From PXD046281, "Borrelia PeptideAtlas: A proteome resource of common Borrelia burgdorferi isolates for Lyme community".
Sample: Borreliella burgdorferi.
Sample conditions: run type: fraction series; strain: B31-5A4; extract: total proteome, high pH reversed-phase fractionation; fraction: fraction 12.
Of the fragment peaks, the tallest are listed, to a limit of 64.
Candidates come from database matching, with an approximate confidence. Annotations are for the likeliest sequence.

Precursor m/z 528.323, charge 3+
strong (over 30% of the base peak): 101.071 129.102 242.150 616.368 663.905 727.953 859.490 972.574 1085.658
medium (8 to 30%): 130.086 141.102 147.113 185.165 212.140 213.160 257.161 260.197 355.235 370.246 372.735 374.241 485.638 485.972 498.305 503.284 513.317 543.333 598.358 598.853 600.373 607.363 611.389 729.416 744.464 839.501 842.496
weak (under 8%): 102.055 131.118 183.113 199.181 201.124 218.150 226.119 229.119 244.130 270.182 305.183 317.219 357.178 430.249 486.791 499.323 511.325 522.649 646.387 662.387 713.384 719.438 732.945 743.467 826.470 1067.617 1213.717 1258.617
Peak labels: 102.055 [imm E], 129.102 [y1-18], 130.086 [y1-17], 147.113 [y1], 244.130 [y2-17], 374.241 [y3], 430.249 [y7^2], 486.791 [y8^2], 498.305 [b4], 522.649 [p-17^3], 543.333 [y9^2], 611.389 [b5], 859.490 [y7], 972.574 [y8], 1085.658 [y9]
Assignment: LRN(+0.98)IILLEDKINK
Est. probability: 0.99
Mods: deamidation on N3 | Calculated mass: 1581.9454 Da | Explained intensity: 33% | Neutral mass: 1581.947 Da | Stretches of unproven order: L1-I4, L7-K10, I11-N12